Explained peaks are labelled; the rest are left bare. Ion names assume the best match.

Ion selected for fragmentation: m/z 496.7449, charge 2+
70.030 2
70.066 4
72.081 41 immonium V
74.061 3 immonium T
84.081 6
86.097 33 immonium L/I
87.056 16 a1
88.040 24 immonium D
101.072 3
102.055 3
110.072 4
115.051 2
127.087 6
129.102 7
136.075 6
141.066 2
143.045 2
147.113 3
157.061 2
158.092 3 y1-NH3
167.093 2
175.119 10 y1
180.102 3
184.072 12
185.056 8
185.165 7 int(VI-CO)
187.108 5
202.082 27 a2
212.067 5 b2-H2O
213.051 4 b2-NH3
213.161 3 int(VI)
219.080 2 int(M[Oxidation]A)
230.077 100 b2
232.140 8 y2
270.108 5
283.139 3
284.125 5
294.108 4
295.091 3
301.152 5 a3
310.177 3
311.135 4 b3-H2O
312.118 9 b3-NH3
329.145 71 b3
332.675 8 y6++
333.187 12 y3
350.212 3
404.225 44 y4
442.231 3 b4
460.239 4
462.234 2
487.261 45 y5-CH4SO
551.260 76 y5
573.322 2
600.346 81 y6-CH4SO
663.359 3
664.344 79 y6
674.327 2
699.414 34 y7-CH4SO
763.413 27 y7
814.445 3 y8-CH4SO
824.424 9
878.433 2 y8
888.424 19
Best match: NDVIM[Oxidation]ATGR - almost certain
Modifications: oxidation on M5 | Calculated mass: 991.4757 Da | Precursor mass error: -0.4 ppm | Intensity explained: 84% | Measured neutral mass: 991.475 Da

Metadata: Source species: Pseudomonas aeruginosa BWHPSA046. The sample: strain: PAO1; material: total cell lysate; extract: streptavidin enrichment of desthiobiotin-clicked proteins. Protease used: trypsin. Measurements were performed with Q Exactive Plus as the instrument. These are deconvoluted peaks, so an ion of higher charge, the precursor included, can appear at its 1+ m/z.